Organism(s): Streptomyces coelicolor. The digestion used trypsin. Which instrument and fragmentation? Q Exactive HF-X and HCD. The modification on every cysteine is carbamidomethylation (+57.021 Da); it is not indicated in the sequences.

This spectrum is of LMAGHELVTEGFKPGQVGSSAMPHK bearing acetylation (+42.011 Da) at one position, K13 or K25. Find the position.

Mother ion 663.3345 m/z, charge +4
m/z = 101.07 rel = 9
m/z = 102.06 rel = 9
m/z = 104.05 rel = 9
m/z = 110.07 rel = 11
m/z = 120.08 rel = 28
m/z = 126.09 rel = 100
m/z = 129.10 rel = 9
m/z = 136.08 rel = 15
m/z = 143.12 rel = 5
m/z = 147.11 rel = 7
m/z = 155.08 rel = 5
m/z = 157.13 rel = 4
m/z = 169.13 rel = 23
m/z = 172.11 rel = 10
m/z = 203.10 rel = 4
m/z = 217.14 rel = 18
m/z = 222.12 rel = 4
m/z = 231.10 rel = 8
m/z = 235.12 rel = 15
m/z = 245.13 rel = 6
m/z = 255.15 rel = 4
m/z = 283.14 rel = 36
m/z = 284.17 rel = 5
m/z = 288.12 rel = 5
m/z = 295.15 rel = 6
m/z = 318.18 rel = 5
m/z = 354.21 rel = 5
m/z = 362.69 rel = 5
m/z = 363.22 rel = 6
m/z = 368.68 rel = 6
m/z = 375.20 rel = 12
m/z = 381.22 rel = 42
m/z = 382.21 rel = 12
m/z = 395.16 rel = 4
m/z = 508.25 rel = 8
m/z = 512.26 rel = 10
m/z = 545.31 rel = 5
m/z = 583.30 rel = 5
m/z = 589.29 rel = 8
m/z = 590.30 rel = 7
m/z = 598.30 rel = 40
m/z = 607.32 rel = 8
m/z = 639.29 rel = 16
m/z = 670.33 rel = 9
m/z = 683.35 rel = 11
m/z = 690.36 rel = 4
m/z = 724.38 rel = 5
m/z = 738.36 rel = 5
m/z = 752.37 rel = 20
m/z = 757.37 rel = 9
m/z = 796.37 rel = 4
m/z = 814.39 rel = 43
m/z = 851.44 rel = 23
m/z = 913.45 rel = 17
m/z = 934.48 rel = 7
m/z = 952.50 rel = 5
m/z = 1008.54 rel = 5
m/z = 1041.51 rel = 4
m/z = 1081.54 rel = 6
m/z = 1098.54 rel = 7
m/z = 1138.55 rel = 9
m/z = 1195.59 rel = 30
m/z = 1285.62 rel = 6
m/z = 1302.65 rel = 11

The fragment evidence, y3 at 381.22, y12²⁺ at 598.30 and y8 at 814.39, agrees with K13 but not with K25. The site is K13: LMAGHELVTEGFK[Acetyl]PGQVGSSAMPHK.

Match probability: 99%
Peak labels: {"y1": 147.11, "y2": 284.17, "y3": 381.22, "y4": 512.26, "y5": 583.30, "y6": 670.33, "y7": 757.37, "y8": 814.39, "y9": 913.45, "y10": 1041.51, "y11": 1098.54, "y12": 1195.59, "y12²⁺": 598.30, "y13²⁺": 683.35, "b2": 245.13, "b6": 639.29, "b7": 752.37, "b8": 851.44, "b9": 952.50, "b10": 1081.54, "b11": 1138.55, "b12": 1285.62, "y1-H2O": 129.10, "y3-H2O": 363.22, "y8-H2O": 796.37, "y12-H2O²⁺": 589.29, "b9-H2O": 934.48, "a2": 217.14, "a7": 724.38, "PG internal": 155.08, "TE-CO internal": 203.10, "TE internal": 231.10, "PH internal": 235.12, "PGQ internal": 283.14, "TEG internal": 288.12, "FK[Acetyl] internal": 318.18, "GFK[Acetyl] internal": 375.20, "PGQV internal": 382.21, "AGHE internal": 395.16, "imm. Q": 101.07, "imm. E": 102.06, "imm. M": 104.05, "imm. H": 110.07, "imm. F": 120.08, "imm. K(ac)-NH3": 126.09, "imm. K(ac)": 143.12}